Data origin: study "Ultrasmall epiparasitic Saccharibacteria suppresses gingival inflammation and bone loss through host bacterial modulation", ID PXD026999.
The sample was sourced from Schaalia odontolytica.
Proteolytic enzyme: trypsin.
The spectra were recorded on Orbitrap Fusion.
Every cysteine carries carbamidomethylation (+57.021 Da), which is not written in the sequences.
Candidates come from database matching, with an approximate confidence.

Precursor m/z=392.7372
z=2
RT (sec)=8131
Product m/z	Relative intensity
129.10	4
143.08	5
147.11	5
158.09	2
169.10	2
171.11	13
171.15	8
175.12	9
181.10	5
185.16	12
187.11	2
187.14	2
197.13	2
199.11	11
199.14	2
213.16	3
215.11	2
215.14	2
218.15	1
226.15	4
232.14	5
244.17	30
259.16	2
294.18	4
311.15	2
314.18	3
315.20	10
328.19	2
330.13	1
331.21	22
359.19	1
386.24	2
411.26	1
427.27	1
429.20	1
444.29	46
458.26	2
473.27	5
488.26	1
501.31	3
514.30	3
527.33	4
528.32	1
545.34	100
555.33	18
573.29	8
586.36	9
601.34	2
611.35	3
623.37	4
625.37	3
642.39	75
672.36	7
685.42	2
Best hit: AAPTIVGR, 80%; AAPTLVGR, 20%
Observed mass: 783.460 Da
Assignments (first sequence): 143.08 = b(2), 158.09 = y(1)-NH3, 169.10 = internal AP, 171.11 = internal PT-CO, 175.12 = y(1), 181.10 = internal PT-H2O, 185.16 = internal IV-CO, 187.14 = internal TI-CO, 197.13 = internal TI-H2O, 199.11 = internal PT, 213.16 = internal IV, 215.11 = y(2)-NH3, 215.14 = internal TI, 232.14 = y(2), 314.18 = y(3)-NH3, 331.21 = y(3), 411.26 = internal PTIV, 427.27 = y(4)-NH3, 444.29 = y(4), 527.33 = y(5)-H2O, 545.34 = y(5), 642.39 = y(6)